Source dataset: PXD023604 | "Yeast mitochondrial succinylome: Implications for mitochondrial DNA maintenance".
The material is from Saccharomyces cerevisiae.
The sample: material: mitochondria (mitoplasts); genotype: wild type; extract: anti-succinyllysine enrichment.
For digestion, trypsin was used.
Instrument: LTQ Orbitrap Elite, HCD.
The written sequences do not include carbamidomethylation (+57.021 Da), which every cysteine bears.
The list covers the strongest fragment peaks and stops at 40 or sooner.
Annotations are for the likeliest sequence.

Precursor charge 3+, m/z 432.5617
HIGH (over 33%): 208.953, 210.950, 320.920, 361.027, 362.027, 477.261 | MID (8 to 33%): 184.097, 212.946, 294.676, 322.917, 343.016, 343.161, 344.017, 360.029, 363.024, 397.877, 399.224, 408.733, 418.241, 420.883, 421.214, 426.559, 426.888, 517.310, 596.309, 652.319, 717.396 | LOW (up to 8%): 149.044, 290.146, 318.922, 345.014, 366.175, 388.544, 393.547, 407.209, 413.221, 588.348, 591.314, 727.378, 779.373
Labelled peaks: y2 +DR at 290.15 | y3 +K at 418.24 | y4 +V at 517.31 | y5 +A at 588.35 | y5²⁺ at 294.68 | y6 +E at 717.40 | y7²⁺ +V at 408.73 | y8²⁺ +H at 477.26 | y9²⁺ +K[Succinyl] at 591.31 | b2 +NK[Succinyl] at 343.16 | b6 at 779.37 | prec-H2O³⁺ at 426.56 | prec-NH3³⁺ at 426.89 | int(HVE) at 366.18 | int(VEAV) at 399.22
Candidate sequences:
* NK[Succinyl]HVEAVKDR	99%
PTMs: succinylation on K2
Monoisotopic mass: 1294.6630 Da
Error: +0.2 ppm
Matched intensity: 28%
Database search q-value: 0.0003
Organism: Saccharomyces cerevisiae
Neutral mass: 1294.663 Da